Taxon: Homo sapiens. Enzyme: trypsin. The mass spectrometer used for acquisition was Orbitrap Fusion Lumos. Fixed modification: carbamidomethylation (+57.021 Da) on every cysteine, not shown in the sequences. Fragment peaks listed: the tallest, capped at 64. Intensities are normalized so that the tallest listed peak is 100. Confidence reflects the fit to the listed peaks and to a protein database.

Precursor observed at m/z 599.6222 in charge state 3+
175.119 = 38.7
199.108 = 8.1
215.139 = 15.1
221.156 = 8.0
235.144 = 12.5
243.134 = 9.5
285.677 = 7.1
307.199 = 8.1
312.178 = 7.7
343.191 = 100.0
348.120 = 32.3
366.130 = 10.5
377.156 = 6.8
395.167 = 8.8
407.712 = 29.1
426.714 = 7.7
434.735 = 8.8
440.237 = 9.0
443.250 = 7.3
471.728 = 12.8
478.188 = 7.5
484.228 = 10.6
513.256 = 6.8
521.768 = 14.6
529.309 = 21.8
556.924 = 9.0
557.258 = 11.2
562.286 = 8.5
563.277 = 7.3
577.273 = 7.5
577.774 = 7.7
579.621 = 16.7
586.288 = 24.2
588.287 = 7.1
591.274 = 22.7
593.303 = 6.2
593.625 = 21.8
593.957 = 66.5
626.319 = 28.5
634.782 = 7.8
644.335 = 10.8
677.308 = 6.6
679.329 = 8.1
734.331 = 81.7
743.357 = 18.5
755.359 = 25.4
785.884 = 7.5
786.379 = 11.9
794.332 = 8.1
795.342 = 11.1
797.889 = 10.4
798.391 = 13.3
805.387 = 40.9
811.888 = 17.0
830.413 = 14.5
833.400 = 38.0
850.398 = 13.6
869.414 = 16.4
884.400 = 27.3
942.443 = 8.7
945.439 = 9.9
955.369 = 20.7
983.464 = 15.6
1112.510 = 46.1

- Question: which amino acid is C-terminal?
  Lysine (K)

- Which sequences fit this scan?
  PEDRKPEDWDERPK
Reliability: very strong, 99%
Also possible: none

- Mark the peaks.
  {"593.957": "prec-NH3³⁺", "626.319": "b5", "593.625": "prec-H2O³⁺", "529.309": "y4", "830.413": "y6", "850.398": "y13²⁺", "786.379": "y12²⁺ isotope", "644.335": "y5", "484.228": "b8²⁺", "945.439": "y7", "199.108": "a2", "634.782": "b10²⁺", "426.714": "b7²⁺", "577.774": "b9²⁺ isotope", "577.273": "b9²⁺", "785.884": "y12²⁺"}

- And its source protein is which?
  Calnexin (CANX, P27824), residues 279 to 292.

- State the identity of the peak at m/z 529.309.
  m/z 529.309 is y4: the last 4 residues (ERPK), charge 1+.